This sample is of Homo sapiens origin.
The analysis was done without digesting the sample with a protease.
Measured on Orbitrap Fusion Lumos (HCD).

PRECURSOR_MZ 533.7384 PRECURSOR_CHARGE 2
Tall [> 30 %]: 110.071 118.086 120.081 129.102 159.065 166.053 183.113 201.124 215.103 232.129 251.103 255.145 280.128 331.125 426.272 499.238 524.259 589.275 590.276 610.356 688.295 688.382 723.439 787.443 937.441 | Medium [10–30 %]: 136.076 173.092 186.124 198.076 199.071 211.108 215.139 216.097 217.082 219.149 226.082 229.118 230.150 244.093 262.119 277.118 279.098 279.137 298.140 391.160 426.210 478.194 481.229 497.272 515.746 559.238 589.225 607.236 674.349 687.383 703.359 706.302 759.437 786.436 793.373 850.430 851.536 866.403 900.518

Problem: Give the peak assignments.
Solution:
| m/z | ion |
|---|---|
| 118.086 | y1 |
| 120.081 | Imm-F |
| 201.124 | a2 |
| 211.108 | b2-H2O |
| 215.103 | y2-NH3 |
| 229.118 | b2 |
| 232.129 | y2 |
| 298.140 | b3-H2O |
| 331.125 | int SEN |
| 391.160 | int ENF |
| 478.194 | int SENF |
| 559.238 | b5 |
| 688.295 | b6-H2O |
| 706.302 | b6 |

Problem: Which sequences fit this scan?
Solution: EVSENFENV
Confidence in the match: 99%

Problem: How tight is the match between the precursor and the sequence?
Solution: The deviation from the calculated m/z of 533.7380 is +0.7 ppm.

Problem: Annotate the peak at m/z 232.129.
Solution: m/z 232.129 corresponds to y2, i.e. the last 2 residues (NV), charge 1+.

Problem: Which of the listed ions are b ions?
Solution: b2, b5 and b6.

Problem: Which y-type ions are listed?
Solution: y1 and y2.